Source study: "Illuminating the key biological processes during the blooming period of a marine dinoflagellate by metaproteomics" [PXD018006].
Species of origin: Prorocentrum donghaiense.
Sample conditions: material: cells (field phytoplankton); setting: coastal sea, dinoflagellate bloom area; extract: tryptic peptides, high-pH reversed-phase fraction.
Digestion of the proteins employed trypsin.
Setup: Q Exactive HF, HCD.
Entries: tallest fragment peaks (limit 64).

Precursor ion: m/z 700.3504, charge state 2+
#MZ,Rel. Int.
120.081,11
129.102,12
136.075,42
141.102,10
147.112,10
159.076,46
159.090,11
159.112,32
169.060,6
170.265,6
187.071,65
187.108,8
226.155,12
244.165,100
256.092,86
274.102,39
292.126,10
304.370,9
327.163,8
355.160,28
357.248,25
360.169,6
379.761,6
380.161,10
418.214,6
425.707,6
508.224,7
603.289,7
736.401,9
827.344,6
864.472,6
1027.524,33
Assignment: DASVYQTFMLPK (confidence 99%)
Modifications: none; Elemental formula: C64H98N14O19S; Error: +0.6 ppm; Cleavages seen: 7 of 11; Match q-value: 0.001; Neutral mass: 1398.686 Da; Order not shown by the fragments: D1-A2, Y5-Q6, T7-M9
Fragment assignments: imm(F) at 120.081 | y1-H2O at 129.102 | imm(Y) at 136.075 | y1 at 147.112 | a2 at 159.076 | int. SV-CO at 159.112 | b2-H2O at 169.060 | b2 at 187.071 | int. SV at 187.108 | y2-H2O at 226.155 | y2 at 244.165 | b3-H2O at 256.092 | b3 at 274.102 | int. YQ at 292.126 | b4-H2O at 355.160 | y3 at 357.248 | int. TFM at 380.161 | int. QTFM at 508.224 | y6 at 736.401 | y8 at 1027.524